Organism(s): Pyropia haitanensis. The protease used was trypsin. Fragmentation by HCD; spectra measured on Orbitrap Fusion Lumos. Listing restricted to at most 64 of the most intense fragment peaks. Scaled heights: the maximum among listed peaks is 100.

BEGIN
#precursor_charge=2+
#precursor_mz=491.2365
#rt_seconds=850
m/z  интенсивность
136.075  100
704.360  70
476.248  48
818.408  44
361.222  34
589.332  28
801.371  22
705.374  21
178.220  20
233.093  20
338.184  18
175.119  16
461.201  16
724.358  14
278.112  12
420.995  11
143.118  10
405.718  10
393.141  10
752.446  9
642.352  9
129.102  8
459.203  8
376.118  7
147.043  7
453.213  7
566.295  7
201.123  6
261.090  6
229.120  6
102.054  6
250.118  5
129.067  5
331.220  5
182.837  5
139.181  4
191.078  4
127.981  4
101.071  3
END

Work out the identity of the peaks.
y1 +R 175.12
y3 +SV 361.22
y4 +D 476.25
y5 +L 589.33
y6 +D 704.36
y7 +N 818.41
b2 +YN 278.11
b3 +D 393.14
y7-NH3 801.37
b2-NH3 261.09
b3-NH3 376.12
a2 250.12
int(DL-CO) 201.12
int(DL) 229.12
imm Y 136.08

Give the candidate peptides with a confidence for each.
YNDLDSVR [99%]

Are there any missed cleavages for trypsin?
The peptide contains none.

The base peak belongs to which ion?
Peak at m/z 136.075, assigned imm Y: the immonium ion of tyrosine.

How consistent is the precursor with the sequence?
Error +2.2 ppm vs. calculated m/z 491.2354.

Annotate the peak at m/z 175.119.
At m/z 175.119: y1, corresponding to the last residue (R), charge 1+.